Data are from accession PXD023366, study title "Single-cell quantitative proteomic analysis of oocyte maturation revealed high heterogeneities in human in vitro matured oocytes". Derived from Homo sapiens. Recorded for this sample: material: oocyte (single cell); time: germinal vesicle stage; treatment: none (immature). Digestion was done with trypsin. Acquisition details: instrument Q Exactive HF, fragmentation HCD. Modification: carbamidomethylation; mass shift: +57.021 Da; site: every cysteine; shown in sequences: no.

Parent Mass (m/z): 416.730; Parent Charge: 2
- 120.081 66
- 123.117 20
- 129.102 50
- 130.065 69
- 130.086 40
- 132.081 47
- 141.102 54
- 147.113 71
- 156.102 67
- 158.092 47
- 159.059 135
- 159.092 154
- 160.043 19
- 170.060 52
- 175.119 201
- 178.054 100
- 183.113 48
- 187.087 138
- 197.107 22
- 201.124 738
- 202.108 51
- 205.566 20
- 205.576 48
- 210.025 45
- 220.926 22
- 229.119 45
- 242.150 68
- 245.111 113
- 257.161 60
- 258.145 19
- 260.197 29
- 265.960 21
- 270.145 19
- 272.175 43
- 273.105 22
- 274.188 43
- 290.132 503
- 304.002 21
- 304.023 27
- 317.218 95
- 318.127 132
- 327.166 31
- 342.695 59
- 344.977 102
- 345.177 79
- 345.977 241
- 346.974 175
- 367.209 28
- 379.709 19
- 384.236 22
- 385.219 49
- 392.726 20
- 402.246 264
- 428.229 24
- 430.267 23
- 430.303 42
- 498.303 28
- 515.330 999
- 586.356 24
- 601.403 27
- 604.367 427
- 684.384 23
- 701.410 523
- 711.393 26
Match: WMLLGGR, more likely than not, 75%
Precursor neutral mass: 831.445 Da
Interpreted peaks:
- 158.092: y1-NH3+
- 159.092: imm. W
- 175.119: y1+
- 290.132: a2+
- 318.127: b2+
- 384.236: y4-H2O+
- 385.219: y4-NH3+
- 402.246: y4+
- 498.303: y5-NH3+
- 515.330: y5+